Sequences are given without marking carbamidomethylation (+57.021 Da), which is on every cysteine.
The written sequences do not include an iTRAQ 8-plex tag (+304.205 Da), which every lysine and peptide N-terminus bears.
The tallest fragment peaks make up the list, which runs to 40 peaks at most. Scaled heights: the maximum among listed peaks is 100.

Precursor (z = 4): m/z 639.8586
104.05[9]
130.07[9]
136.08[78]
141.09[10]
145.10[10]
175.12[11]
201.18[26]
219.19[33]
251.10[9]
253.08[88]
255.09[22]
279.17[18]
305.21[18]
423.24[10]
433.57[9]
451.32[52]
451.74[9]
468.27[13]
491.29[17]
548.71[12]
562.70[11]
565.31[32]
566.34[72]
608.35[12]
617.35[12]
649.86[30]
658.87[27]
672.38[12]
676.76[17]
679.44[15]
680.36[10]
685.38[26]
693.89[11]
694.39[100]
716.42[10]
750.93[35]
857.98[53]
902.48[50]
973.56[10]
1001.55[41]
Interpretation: KEDSFTAIVDYIDK
How sure: confident
Modifications: only the fixed ones
Molecular formula: C95[13C]21H186N25[15N]3O35
Theoretical neutral mass: 2555.4251 Da
Precursor error: -7.7 ppm
Bonds covered: 8 of 13
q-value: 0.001
Taxon: Penaeus vannamei
Neutral mass: 2555.405 Da
Specificity: one end was not made by the enzyme
Residues the ladder does not order: K1-D3, S4-F5, V9-D10, Y11-I12
Peak identities: 136.08 -> Imm-Y, 451.32 -> y_1, 491.29 -> b_3++, 566.34 -> y_2, 608.35 -> b_5++, 649.86 -> b_6-H2O++, 658.87 -> b_6++, 685.38 -> b_7-H2O++, 694.39 -> b_7++, 750.93 -> b_8++, 857.98 -> b_10++

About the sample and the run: organism=Penaeus vannamei. Digestion of the proteins employed trypsin. Measured on Q Exactive HF.